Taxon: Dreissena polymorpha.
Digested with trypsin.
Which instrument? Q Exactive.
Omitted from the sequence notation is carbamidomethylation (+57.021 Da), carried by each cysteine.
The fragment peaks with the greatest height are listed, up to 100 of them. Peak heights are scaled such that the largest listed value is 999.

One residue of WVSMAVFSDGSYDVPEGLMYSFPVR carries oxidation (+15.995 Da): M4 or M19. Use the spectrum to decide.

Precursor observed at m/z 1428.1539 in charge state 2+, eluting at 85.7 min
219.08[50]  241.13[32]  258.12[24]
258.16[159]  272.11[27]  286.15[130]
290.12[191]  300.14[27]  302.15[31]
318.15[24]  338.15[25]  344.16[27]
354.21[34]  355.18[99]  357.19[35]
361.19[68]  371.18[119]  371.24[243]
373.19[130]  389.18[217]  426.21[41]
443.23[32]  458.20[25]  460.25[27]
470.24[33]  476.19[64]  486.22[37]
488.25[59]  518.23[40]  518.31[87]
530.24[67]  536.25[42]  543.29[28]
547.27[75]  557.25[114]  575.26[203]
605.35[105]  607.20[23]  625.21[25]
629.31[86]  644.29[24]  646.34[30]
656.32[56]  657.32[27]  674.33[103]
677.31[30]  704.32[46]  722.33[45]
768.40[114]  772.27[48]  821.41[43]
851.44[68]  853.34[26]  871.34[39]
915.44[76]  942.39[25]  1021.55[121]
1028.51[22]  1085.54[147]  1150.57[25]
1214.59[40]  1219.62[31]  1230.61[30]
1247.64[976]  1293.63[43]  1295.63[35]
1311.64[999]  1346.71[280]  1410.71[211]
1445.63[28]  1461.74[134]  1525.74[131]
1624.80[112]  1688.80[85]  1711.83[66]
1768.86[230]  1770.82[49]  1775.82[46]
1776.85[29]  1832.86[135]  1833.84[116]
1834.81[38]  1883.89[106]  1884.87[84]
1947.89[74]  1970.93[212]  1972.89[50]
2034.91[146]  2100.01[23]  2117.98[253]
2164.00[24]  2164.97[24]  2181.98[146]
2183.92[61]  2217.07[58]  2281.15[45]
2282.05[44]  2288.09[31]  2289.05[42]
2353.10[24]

b5 at 575.26, y11 at 1311.64 and y12 at 1410.71: consistent with M19, not with M4. The site is M19, that is, WVSMAVFSDGSYDVPEGLM(+15.99)YSFPVR.

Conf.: high, 99%
Fragment matches: [(219.08, "SM internal"), (258.16, "a2"), (272.11, "SMA-H2O internal"), (286.15, "b2"), (290.12, "SMA internal"), (300.14, "VSM-H2O internal"), (302.15, "MAV internal"), (318.15, "VSM internal"), (354.21, "y3-NH3"), (355.18, "b3-H2O"), (371.24, "y3"), (373.19, "b3"), (389.18, "VSMA internal"), (486.22, "b4-H2O"), (547.27, "a5"), (557.25, "b5-H2O"), (575.26, "b5"), (605.35, "y5"), (646.34, "a6"), (656.32, "b6-H2O"), (674.33, "b6"), (768.40, "y6"), (821.41, "b7"), (851.44, "y7-CH4SO"), (915.44, "y7"), (1021.55, "y9-CH4SO"), (1085.54, "y9"), (1214.59, "y10"), (1247.64, "y11-CH4SO"), (1293.63, "y11-H2O"), (1311.64, "y11"), (1346.71, "y12-CH4SO"), (1410.71, "y12"), (1461.74, "y13-CH4SO"), (1525.74, "y13"), (1624.80, "y14-CH4SO"), (1688.80, "y14"), (1711.83, "y15-CH4SO"), (1768.86, "y16-CH4SO"), (1775.82, "y15"), (1832.86, "y16"), (1883.89, "y17-CH4SO"), (1947.89, "y17"), (2034.91, "y18"), (2117.98, "y19-CH4SO"), (2164.97, "y19-NH3"), (2181.98, "y19"), (2288.09, "y21-CH4SO")]